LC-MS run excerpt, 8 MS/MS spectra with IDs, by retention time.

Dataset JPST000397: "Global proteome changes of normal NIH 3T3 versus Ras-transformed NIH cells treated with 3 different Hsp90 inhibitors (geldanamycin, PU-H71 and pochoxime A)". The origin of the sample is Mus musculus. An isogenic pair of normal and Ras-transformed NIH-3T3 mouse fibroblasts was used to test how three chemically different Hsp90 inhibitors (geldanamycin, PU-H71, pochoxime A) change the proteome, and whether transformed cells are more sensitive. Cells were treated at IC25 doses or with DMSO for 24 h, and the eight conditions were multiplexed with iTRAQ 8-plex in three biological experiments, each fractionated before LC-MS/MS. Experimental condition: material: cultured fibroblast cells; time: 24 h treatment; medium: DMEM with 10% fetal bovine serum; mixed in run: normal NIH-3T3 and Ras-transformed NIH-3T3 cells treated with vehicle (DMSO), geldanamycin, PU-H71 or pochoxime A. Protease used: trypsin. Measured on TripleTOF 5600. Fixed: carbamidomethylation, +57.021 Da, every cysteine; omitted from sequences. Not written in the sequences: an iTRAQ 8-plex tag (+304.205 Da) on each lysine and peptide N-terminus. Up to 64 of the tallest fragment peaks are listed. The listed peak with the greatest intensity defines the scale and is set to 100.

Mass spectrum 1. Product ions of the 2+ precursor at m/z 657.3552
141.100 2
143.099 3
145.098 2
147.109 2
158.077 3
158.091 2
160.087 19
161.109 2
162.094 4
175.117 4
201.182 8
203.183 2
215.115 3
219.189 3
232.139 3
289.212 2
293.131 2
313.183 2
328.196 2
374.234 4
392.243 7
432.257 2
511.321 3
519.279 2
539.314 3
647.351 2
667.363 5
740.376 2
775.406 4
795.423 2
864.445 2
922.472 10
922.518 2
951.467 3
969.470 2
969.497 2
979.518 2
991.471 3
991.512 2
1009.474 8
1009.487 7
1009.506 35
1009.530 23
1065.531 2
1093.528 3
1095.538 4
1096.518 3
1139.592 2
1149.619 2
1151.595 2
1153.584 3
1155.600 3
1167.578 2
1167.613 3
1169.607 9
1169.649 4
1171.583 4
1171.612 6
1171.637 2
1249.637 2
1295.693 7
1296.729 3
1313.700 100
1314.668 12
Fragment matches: y1 175.117, y2 232.139, y4 432.257, y5 519.279, y6 647.351, y7 775.406, y8 922.472, b1 392.243, b2 539.314, b3 667.363, b4 795.423, b6 969.497, b8 1139.592, y1-NH3 158.091, y2-NH3 215.115, y3-NH3 328.196, b5-H2O 864.445, b6-H2O 951.467, b7-NH3 1065.531, a2 511.321, precursor 1313.700
Best candidate: SFQQSSLGR [very strong]
Chemical formula: C49[13C]7H92N17[15N]O18
Bond coverage: 8 of 8
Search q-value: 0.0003

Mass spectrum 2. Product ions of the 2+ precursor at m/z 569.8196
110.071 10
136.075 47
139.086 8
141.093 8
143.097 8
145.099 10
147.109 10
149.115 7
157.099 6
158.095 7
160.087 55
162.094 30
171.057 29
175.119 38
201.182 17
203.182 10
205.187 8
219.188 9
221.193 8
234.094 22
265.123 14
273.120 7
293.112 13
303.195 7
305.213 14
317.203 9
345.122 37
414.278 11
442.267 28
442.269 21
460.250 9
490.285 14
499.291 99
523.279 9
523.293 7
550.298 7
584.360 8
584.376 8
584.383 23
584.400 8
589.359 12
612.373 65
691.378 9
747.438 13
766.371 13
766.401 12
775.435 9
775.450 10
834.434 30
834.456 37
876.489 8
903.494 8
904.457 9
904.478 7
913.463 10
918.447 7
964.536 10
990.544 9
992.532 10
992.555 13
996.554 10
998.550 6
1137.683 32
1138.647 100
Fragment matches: y1 175.119, y4 550.298, b2 490.285, b3 589.359, b6 964.536, y1-NH3 158.095, y2-NH3 273.120, precursor 1138.647, tag ion 305.213
Best candidate: GQVLFDR [strong]
Chemical formula: C44[13C]7H83N14[15N]O14
Bond coverage: 3 of 6
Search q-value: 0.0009
Source protein: Band 4.1-like protein 2 (Epb41l2, O70318)

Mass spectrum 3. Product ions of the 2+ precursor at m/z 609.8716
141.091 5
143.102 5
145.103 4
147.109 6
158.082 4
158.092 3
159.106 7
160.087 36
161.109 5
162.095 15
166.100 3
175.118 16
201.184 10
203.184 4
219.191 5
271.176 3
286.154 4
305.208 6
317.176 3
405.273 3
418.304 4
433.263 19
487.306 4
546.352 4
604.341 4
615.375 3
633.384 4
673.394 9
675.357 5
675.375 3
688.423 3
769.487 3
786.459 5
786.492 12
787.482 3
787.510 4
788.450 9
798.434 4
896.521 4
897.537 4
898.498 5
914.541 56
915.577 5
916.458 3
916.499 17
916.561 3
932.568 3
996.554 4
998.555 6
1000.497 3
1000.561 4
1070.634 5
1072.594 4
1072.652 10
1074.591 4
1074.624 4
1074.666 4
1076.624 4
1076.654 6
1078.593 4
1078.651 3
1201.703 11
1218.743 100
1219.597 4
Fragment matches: y1 175.118, y6 673.394, y7 786.492, b1 433.263, b2 546.352, b3 633.384, y1-NH3 158.092, y2-NH3 271.176, b3-H2O 615.375, b5-NH3 786.459, a1 405.273, precursor 1218.743
Best candidate: QLSVAQLR [very strong]
Chemical formula: C46[13C]7H95N16[15N]O15
Bond coverage: 4 of 7
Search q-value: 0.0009
Source protein: N-acetylated-alpha-linked acidic dipeptidase 2 (Naalad2, Q9CZR2)

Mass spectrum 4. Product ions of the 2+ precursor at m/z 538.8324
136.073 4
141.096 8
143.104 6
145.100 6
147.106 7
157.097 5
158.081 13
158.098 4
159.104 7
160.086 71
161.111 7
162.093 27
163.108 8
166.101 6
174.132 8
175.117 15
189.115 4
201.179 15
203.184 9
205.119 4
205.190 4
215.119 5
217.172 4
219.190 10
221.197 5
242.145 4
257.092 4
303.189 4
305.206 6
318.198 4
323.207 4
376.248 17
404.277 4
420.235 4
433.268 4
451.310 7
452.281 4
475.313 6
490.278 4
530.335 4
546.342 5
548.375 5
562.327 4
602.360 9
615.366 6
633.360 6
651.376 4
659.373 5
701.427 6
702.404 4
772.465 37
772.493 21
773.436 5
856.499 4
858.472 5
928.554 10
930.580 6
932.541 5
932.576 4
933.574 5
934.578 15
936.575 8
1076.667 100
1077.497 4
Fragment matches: y1 175.117, y6 602.360, y7 701.427, b1 376.248, b2 475.313, b4-H2O 615.366, precursor 1076.667
Best candidate: AVASVLGR [strong]
Chemical formula: C40[13C]7H85N14[15N]O13
Bond coverage: 3 of 7
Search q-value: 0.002
Source protein: (Lyso)-N-acylphosphatidylethanolamine lipase (Abhd4, Q8VD66)

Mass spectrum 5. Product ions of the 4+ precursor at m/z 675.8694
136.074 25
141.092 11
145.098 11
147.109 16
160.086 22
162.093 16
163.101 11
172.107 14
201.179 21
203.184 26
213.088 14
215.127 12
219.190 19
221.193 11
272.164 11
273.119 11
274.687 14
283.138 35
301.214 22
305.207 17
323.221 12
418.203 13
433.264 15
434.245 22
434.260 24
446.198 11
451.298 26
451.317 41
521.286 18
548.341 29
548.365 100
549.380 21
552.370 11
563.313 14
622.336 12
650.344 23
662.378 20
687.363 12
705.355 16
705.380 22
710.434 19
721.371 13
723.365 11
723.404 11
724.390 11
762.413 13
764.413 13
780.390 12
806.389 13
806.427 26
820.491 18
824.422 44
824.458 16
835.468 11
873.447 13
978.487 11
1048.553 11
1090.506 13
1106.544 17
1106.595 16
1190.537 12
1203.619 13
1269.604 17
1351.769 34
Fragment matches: y1 451.317, y2 548.365, y2++ 274.687, y5 820.491, b1 434.260, b2 521.286, b3 622.336, b4 723.365, b5 824.422, b7 978.487, b8 1106.544, b9 1269.604, b4-H2O 705.380, b5-H2O 806.427, int(QSG) 273.119, int(PGQ) 283.138, int(PGQY) 446.198, imm Y 136.074
Best candidate: ESTTTPGQYVLTGLQSGQPK [very strong]
Chemical formula: C104[13C]14H194N30[15N]2O39
Bond coverage: 11 of 19
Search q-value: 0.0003
Source protein: SHC-transforming protein 1 (Shc1, P98083)

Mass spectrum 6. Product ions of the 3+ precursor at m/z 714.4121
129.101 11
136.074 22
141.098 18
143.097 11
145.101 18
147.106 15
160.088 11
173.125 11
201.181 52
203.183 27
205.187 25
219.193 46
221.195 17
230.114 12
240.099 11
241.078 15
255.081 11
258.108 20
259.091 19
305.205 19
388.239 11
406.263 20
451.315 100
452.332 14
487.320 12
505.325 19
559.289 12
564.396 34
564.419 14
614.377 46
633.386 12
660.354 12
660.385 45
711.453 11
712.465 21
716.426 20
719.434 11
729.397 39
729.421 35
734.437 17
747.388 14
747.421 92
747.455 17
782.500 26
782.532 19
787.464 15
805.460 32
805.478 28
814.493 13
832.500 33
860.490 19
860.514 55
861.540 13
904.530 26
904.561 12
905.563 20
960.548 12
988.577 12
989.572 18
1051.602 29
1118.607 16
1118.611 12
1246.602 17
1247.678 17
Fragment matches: y1 451.315, y2 614.377, y4 814.493, b1 406.263, b2 505.325, b3 633.386, b4 734.437, b5 805.478, b6 904.530, b7 1051.602, y8-NH3++ 660.385, b2-H2O 487.320, b4-H2O 716.426, b5-H2O 787.464, imm Y 136.074
Best candidate: TVQTAVFLYSLYK [very strong]
Chemical formula: C88[13C]14H161N21[15N]2O26
Bond coverage: 10 of 12
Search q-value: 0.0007
Source protein: Chromodomain-helicase-DNA-binding protein 4 (Chd4, Q6PDQ2)

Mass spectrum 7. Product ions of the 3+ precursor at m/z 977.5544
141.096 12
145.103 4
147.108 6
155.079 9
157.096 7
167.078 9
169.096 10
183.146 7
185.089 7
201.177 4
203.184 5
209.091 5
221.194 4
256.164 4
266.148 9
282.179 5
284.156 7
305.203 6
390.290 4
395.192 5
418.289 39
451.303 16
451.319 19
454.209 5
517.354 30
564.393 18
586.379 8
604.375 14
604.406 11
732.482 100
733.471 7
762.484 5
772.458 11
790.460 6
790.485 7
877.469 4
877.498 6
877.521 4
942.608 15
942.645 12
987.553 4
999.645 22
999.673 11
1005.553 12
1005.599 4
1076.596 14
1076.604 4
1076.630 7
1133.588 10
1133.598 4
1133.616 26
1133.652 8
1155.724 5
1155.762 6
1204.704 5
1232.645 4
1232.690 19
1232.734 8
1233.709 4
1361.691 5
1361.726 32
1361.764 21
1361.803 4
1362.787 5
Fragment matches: y1 451.319, y2 564.393, y4 732.482, y6 942.645, y7 999.645, y9 1155.724, b1 418.289, b2 517.354, b3 604.406, b4 790.485, b5 877.498, b6 1005.553, b7 1076.604, b8 1133.616, b9 1232.690, b10 1361.726, b3-H2O 586.379, b4-H2O 772.458, b6-H2O 987.553, int(GP) 155.079, int(GV) 157.096, int(PA) 169.096, int(PS) 185.089, int(PSV-H2O) 266.148, int(IPA) 282.179, int(PSV) 284.156
Best candidate: IVSWSQAGVEPSVMGVGPIPAIK [very strong]
Chemical formula: C120[13C]14H220N32[15N]2O36S
Bond coverage: 16 of 22
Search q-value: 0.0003

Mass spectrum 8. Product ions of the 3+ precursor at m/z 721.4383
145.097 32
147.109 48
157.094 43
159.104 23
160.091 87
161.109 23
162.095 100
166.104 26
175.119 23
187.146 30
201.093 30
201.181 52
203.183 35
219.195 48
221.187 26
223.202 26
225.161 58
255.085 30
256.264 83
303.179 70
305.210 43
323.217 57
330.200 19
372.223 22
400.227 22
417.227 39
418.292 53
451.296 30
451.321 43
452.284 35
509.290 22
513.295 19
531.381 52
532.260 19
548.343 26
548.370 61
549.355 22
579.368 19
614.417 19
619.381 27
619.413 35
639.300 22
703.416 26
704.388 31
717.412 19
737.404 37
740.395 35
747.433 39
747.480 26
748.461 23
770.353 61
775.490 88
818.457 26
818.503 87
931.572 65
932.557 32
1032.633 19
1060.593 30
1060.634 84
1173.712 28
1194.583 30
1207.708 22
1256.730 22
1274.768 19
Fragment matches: y1 451.321, y2 548.370, y3 619.413, y5 775.490, b1 418.292, b2 531.381, b5 818.503, b6 931.572, b7 1060.634, b8 1173.712, b9 1274.768, b3-H2O 614.417, b9-H2O 1256.730, a7 1032.633
Best candidate: LLTDALELTLGVAPK [very strong]
Chemical formula: C85[13C]14H172N22[15N]2O28
Bond coverage: 11 of 14
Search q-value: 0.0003
Source protein: Chaperone Ric-8A (Ric8a, Q3TIR3)